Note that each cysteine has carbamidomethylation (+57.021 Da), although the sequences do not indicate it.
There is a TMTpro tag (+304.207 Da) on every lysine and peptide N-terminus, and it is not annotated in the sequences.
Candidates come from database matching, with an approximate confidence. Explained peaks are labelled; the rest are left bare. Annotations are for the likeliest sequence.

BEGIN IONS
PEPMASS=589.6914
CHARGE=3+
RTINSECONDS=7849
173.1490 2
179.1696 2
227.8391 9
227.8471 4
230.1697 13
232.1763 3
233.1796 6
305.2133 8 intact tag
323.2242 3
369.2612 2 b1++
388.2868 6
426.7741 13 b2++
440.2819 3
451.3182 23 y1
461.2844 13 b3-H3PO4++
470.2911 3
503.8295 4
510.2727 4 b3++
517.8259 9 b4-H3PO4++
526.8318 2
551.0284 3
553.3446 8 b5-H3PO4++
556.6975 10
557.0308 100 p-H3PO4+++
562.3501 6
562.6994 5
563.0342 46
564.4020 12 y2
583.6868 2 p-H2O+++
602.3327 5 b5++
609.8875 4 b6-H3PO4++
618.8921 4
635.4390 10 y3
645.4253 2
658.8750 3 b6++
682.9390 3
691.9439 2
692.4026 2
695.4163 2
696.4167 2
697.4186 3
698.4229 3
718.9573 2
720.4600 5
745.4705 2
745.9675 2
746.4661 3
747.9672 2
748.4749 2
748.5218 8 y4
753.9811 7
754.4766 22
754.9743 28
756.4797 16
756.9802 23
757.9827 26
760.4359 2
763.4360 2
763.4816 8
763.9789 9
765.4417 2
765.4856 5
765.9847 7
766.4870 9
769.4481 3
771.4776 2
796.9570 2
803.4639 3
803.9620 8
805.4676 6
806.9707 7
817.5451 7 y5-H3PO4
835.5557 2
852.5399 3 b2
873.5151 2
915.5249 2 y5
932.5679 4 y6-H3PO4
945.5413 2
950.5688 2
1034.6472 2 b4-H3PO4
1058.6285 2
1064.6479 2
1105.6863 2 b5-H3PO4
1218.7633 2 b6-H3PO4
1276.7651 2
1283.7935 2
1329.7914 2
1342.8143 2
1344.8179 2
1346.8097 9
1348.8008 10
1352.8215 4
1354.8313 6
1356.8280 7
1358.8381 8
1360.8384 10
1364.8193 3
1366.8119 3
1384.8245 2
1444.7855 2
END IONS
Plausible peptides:
1. KDS(+79.97)LAIK, probability 99%
Formula: C58[13C]21H139N12[15N]6O23P
Precursor error: -0.1 ppm
Share of listed intensity explained: 35%
Observed mass: 1766.052 Da
Order not shown by the fragments: none

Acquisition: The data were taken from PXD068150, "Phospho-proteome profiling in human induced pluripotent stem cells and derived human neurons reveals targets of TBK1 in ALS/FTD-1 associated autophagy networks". The analysed material came from Homo sapiens. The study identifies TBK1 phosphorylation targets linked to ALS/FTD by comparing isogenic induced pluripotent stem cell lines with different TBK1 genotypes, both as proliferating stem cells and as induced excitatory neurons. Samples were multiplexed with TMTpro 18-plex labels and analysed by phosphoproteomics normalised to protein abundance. Cell pellets lysed in guanidine HCl, reduced, alkylated, LysC/trypsin digested, TMTpro 18-plex labelled and pooled; TiO2 phosphopeptide enrichment with flow-through kept; high-pH reversed-phase fractionation; Orbitrap LC-MS/MS with HCD MS2. Experimental condition: method: TMTpro 18-plex, Orbitrap HCD MS2. Protease for the digest: trypsin. Precursor fragmentation: HCD.